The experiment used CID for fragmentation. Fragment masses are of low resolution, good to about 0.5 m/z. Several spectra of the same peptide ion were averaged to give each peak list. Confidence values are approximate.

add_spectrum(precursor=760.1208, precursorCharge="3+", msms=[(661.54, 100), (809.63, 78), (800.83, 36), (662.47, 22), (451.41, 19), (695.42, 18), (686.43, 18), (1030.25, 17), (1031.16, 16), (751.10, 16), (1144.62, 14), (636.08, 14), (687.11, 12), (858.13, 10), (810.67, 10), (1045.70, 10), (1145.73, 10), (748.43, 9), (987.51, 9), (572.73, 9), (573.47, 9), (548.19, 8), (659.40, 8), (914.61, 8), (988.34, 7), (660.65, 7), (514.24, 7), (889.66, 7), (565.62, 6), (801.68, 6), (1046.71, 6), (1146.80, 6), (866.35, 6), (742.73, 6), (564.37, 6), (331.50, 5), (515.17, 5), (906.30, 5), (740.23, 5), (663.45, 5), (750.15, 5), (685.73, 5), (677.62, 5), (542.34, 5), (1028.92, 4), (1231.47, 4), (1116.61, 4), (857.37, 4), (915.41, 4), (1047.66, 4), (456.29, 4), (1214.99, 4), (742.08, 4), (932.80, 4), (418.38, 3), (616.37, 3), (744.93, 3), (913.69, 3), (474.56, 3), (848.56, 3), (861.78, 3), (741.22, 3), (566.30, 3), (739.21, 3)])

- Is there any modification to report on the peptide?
  Yes, it is modified: an iTRAQ 8-plex tag on the N-terminus and an iTRAQ 8-plex tag on K17.

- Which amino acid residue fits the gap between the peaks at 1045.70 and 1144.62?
  Gap of 98.92 observed, consistent with residue mass 99.07 for valine (V).

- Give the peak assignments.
  451.41	y1
636.08	b11-18^2+
659.40	b4
661.54	y3
662.47	y3 iso1
686.43	b12-18^2+
695.42	b12^2+
751.10	b13-18^2+
800.83	b14-18^2+
809.63	b14^2+
858.13	b15^2+ or y14-18^2+
889.66	y5
1045.70	b8
1046.71	b8 iso1
1144.62	b9
1145.73	b9 iso1

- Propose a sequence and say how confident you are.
  [iTRAQ8plex]-GAIIGDTIVSGTEVPIK[iTRAQ8plex] (confidence 0.99)

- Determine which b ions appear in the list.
  b4, b8, b9, b12 and b14.

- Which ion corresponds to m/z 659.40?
  The peak at m/z 659.40 is the ion b4, which here means the first 4 residues (GAII), charge 1+.

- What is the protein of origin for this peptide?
  Large ribosomal subunit protein uL2cz/uL2cy (rpl2-A, P56791), residues 107 to 123.